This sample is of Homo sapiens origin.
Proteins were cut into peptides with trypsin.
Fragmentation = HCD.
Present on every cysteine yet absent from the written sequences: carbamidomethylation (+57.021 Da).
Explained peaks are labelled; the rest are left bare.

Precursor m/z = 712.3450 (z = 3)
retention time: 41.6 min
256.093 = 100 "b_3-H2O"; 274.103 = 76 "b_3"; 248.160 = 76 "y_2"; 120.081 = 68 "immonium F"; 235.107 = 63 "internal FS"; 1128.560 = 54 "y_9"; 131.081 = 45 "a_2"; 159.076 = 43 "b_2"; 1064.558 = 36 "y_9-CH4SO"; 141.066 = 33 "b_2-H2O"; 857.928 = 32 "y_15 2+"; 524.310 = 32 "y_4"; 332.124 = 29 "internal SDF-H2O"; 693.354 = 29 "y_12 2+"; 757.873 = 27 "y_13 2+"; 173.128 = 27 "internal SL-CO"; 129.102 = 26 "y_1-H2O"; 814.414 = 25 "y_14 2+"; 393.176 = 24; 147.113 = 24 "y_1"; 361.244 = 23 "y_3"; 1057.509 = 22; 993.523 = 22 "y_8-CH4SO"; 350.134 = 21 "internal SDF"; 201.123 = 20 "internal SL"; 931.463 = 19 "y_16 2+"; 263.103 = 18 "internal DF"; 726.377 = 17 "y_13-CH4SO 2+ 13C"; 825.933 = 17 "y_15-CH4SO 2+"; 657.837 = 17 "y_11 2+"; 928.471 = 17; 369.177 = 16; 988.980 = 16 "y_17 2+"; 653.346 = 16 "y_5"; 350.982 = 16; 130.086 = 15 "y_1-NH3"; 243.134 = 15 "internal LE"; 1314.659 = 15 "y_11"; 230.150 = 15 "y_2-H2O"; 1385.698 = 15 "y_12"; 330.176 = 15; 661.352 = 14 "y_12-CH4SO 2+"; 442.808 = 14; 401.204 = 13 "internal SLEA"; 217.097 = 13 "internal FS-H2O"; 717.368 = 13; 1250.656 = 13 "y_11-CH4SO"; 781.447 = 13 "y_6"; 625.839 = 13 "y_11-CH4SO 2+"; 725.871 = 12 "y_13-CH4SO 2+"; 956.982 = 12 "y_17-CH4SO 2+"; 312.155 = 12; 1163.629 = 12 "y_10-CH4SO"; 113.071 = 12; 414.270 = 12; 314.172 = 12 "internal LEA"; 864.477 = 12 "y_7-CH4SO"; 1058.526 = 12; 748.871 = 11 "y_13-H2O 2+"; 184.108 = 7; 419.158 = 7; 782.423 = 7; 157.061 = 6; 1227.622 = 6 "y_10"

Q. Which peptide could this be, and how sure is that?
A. ASDFSLEASVAEM(+15.99)KEYITK
Certainty: very high, 99%

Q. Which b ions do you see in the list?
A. b2 and b3.

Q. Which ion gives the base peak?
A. The peak at m/z 256.093 comes from b_3-H2O, that is, the first 3 residues (ASD), charge 1+ after loss of water.

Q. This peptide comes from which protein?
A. Kinetochore-associated protein DSN1 homolog (DSN1, Q9H410), residues 199 to 217.